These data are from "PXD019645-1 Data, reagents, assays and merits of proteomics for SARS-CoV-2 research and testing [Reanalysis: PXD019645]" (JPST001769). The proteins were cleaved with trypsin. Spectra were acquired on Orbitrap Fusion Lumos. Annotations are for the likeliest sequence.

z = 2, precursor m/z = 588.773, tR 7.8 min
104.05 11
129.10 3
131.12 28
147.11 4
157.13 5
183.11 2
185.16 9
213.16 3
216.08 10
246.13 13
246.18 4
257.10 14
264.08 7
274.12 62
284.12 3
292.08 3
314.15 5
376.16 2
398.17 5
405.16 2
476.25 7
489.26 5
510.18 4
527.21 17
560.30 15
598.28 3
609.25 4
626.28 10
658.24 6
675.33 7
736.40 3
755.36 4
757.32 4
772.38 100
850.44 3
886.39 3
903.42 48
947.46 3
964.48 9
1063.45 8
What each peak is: y1 = 147.11, y2 = 246.18, y4 = 489.26, y5 = 560.30, y6 = 675.33, y7 = 772.38, y8 = 903.42, y9 = 1063.45, b2 = 274.12, b3 = 405.16, y1-H2O = 129.10, y7-NH3 = 755.36, y8-NH3 = 886.39, a2 = 246.13, internal C[Carbamidomethyl]M-CO = 264.08, internal PDA = 284.12, internal C[Carbamidomethyl]M = 292.08, internal PDAN = 398.17, internal PDANE = 527.21, internal PDANEV = 626.28, imm. M = 104.05
Ranking:
1. LC[Carbamidomethyl]MPDANEVK - very strong
Modified residues: carbamidomethylation on C2
Intensity explained: 73%
Cleavages seen: 8 of 9
Neutral mass: 1175.531 Da